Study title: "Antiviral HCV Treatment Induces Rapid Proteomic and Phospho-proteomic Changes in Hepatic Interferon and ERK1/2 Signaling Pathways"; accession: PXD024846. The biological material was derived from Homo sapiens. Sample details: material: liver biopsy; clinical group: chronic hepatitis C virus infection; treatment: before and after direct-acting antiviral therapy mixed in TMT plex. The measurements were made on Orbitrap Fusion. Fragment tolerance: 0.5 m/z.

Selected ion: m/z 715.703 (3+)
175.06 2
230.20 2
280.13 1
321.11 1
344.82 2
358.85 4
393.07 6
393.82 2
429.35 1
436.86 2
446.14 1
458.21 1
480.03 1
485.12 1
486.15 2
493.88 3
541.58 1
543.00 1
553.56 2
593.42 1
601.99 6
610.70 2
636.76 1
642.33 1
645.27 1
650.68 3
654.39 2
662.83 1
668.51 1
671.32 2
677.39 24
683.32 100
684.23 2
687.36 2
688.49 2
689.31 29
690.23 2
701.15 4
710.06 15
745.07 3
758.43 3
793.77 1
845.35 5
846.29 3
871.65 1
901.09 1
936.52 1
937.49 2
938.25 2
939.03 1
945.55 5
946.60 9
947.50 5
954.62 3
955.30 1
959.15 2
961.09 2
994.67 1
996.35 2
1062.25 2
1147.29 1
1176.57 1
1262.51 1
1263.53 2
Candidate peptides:
1) (tmt)-K(tmt)ES(ph)SNTDSAGALGTLR (highly likely, 90%)
2) (tmt)-K(tmt)ESS(ph)NTDSAGALGTLR (less likely, 10%)
Modified residues: a TMT 6/10/11-plex tag on the N-terminus, a TMT 6/10/11-plex tag on K1 and phosphorylation on S3 | Matched intensity: 48% | Bonds covered: 4 of 15 | Protein's organism: Homo sapiens | Measured neutral mass: 2144.087 Da | Residues whose order the peaks leave open: K1-E2, S3-D7, S8-A9, G10-L15
Ion assignments under the best match:
175.06 2 y1
230.20 2 ?
280.13 1 ?
321.11 1 ?
344.82 2 ?
358.85 4 b2^2+
393.07 6 b3-98^2+
393.82 2 ?
429.35 1 ?
436.86 2 b4-98^2+
446.14 1 ?
458.21 1 ?
480.03 1 ?
485.12 1 ?
486.15 2 ?
493.88 3 b5-98^2+
541.58 1 ?
543.00 1 ?
553.56 2 ?
593.42 1 ?
601.99 6 b7-98^2+
610.70 2 ?
636.76 1 ?
642.33 1 ?
645.27 1 ?
650.68 3 b7^2+
654.39 2 ?
662.83 1 ?
668.51 1 ?
671.32 2 ?
677.39 24 ?
683.32 100 p-98^3+
684.23 2 ?
687.36 2 y7
688.49 2 a2
689.31 29 ?
690.23 2 ?
701.15 4 ?
710.06 15 ?
745.07 3 b11-98^2+
758.43 3 ?
793.77 1 ?
845.35 5 y9
846.29 3 y9 M+1
871.65 1 ?
901.09 1 ?
936.52 1 ?
937.49 2 b15-98^2+
938.25 2 ?
939.03 1 ?
945.55 5 ?
946.60 9 ?
947.50 5 ?
954.62 3 ?
955.30 1 ?
959.15 2 ?
961.09 2 ?
994.67 1 ?
996.35 2 ?
1062.25 2 ?
1147.29 1 ?
1176.57 1 ?
1262.51 1 ?
1263.53 2 ?